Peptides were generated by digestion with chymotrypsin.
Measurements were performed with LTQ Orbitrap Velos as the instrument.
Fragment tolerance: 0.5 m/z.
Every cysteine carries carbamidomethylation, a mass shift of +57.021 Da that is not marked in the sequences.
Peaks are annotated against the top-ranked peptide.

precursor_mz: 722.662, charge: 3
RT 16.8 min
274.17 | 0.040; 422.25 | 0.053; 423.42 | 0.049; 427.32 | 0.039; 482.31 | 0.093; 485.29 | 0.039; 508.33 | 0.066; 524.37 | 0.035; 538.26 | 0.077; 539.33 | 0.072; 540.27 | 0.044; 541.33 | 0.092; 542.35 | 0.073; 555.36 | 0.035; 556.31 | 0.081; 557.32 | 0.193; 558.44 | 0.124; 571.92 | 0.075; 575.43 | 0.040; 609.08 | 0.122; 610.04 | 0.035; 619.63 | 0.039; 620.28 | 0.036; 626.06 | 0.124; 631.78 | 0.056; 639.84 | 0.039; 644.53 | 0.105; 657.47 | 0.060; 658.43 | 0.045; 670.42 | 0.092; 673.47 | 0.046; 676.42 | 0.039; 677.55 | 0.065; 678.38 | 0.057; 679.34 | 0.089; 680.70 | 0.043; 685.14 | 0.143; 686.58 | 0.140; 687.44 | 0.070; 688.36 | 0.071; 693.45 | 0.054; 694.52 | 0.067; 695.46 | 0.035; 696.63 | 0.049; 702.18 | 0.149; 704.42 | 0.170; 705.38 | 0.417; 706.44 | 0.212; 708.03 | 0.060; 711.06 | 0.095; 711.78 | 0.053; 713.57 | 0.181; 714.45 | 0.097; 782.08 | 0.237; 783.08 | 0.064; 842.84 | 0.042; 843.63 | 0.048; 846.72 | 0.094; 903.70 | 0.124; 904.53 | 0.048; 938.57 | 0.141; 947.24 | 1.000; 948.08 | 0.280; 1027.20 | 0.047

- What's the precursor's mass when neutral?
  The expression (m/z − 1.00728) × 3 evaluates to 2164.964 Da.

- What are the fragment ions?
  y4 at 482.31, y9^2+ at 508.33, y11^2+ at 609.08, y12^2+ at 644.53, y13^2+ at 702.18, y14^2+ at 782.08, y15^2+ at 846.72, y16^2+ at 903.70, y17^2+ at 947.24, y18^3+ at 685.14, b2 at 274.17, b15^2+ at 842.84, y10-H2O^2+ at 556.31

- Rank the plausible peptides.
  LCSNECDASNPDLAHPPRL (prob. 0.99)

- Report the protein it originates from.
  Netrin-G2 (NTNG2, Q96CW9), residues 76 to 94.